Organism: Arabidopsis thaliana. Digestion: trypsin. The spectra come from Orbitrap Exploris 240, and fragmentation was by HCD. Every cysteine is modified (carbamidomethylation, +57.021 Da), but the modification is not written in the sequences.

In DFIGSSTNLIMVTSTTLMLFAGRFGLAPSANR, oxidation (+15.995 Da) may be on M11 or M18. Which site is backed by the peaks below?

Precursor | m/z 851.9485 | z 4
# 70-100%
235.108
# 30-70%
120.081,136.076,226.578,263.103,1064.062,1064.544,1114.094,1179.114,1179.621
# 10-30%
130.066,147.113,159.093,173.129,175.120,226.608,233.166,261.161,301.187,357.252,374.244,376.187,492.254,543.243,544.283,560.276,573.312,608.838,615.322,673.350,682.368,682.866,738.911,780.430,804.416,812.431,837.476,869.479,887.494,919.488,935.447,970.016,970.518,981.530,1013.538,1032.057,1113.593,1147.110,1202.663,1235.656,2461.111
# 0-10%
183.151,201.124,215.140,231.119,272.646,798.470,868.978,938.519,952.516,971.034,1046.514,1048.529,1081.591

Compatible with y15(2+) at 812.431, y19(2+) at 1013.538 and y20(2+) at 1064.062: M18. Not compatible: M11. The modification resides on M18; written in full, DFIGSSTNLIMVTSTTLM[Oxidation]LFAGRFGLAPSANR.

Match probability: 0.99
Assigned peaks:
120.081,imm(F)
173.129,internal VT-CO
175.120,y1
201.124,internal VT
215.140,internal TL
231.119,internal MV
233.166,internal FI-CO
235.108,a2
261.161,internal FI
263.103,b2
272.646,y5(2+)
376.187,b3
544.283,y5
573.312,y11(2+)
608.838,y12(2+)
615.322,y6
673.350,y13-H2O(2+)
682.368,y13(2+)
682.866,y13(2+) iso1
738.911,y14(2+)
780.430,y15-CH4SO(2+)
812.431,y15(2+)
868.978,y16(2+)
869.479,y16(2+) iso1
887.494,y17-CH4SO(2+)
919.488,y17(2+)
935.447,b9
970.016,y18(2+)
970.518,y18(2+) iso1
981.530,y19-CH4SO(2+)
1013.538,y19(2+)
1032.057,y20-CH4SO(2+)
1048.529,b10
1064.062,y20(2+)
1081.591,y21-CH4SO(2+)
1113.593,y21(2+)
1114.094,y21(2+) iso1
1147.110,y22-CH4SO(2+)
1179.114,y22(2+)
1179.621,y22(2+) iso1
1235.656,y23(2+)